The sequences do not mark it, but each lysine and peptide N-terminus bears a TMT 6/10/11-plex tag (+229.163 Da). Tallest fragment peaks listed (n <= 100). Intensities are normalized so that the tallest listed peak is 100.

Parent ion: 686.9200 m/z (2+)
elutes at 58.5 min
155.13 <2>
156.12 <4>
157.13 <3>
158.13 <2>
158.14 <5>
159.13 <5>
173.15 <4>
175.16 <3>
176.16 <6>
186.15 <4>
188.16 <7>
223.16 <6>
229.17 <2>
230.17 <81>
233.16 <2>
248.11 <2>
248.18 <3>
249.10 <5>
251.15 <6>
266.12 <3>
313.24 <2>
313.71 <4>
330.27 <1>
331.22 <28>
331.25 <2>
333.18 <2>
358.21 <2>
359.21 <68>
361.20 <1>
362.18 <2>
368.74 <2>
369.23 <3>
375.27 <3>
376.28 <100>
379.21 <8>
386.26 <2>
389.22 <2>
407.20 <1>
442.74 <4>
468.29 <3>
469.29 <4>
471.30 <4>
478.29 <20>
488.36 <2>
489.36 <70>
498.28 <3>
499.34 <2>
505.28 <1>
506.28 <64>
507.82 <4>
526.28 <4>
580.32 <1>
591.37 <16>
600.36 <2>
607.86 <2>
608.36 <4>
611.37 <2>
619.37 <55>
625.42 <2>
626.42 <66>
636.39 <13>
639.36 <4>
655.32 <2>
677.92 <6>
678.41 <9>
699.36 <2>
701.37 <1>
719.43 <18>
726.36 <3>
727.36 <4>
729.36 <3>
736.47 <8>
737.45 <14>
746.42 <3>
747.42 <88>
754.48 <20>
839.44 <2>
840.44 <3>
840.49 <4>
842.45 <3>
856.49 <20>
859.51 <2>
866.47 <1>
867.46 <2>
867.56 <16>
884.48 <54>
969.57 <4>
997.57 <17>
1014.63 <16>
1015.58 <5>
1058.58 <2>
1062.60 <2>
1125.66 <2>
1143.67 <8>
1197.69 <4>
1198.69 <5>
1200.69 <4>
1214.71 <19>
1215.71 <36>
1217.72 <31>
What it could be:
1) EFLQHIK: very high, 99%
Calculated mass: 1371.8280 Da | Cleavages seen: 6 of 6 | Protein: ATP synthase subunit alpha, mitochondrial (blw, P35381) | Protein positions: 509-515 | Organism: Drosophila melanogaster | Observed mass: 1371.825 Da | Residues the ladder does not order: none
Labelled peaks:
* 376.28 = y1
* 489.36 = y2
* 626.42 = y3
* 754.48 = y4
* 867.56 = y5
* 1014.63 = y6
* 507.82 = y6 2+
* 359.21 = b1
* 506.28 = b2
* 619.37 = b3
* 747.42 = b4
* 884.48 = b5
* 442.74 = b5 2+
* 997.57 = b6
* 736.47 = y4-H2O
* 737.45 = y4-NH3
* 369.23 = y4-NH3 2+
* 866.47 = b5-H2O
* 867.46 = b5-NH3
* 331.22 = a1
* 478.29 = a2
* 591.37 = a3
* 719.43 = a4
* 856.49 = a5
* 969.57 = a6
* 677.92 = p-H2O 2+
* 678.41 = p-NH3 2+
* 223.16 = internal-HI-CO
* 251.15 = internal-HI
* 266.12 = internal-QH
* 379.21 = internal-LQH
* 389.22 = internal-FLQ
* 526.28 = internal-FLQH
* 230.17 = tag ion

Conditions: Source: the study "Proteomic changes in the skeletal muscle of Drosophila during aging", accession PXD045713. organism=Drosophila melanogaster. Sample details: run type: fraction series; strain: w1118; material: thorax (skeletal muscle), male; mixed conditions: age 1 week and 8 weeks; fraction: 3. Digestion enzyme: trypsin. Acquisition: HCD on Orbitrap Fusion.